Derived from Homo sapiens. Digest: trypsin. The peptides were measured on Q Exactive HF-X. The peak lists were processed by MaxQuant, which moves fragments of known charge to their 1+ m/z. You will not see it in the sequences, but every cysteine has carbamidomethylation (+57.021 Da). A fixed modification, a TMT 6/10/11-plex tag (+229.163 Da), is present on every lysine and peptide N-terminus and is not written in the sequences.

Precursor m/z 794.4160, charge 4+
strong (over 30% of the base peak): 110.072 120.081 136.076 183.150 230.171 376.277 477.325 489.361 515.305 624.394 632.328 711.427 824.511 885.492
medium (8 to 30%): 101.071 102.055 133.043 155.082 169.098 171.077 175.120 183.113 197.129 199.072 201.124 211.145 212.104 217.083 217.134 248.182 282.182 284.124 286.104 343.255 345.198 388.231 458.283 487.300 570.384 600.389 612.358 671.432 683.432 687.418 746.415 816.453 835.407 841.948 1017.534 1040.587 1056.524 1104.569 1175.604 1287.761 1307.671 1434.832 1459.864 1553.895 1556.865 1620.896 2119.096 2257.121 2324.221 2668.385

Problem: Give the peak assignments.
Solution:
y1 +R	175.120
y3 +VN	388.231
y4 +V	487.300
y5 +L	600.389
y6 +S	687.418
y7 +E	816.453
y9 +SN	1017.534
y10 +S	1104.569
y11 +A	1175.604
b1 +I	343.255
b2 +D	458.283
b3 +G	515.305
b4 +P	612.358
b5 +V	711.427
b6 +I	824.511
b8 +SE	1040.587
a5	683.432
PIA internal	282.182
imm. E	102.055
cleaved tag	230.171

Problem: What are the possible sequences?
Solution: IDGPVISESTPIAETIM[Oxidation]ASSNESLVVNR
Estimated probability: 0.99

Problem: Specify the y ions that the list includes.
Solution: y1, y3, y4, y5, y6, y7, y9, y10 and y11.

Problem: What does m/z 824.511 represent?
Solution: The annotation at m/z 824.511 is b6, which stands for the first 6 residues (IDGPVI), charge 1+.

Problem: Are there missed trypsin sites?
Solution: No, none.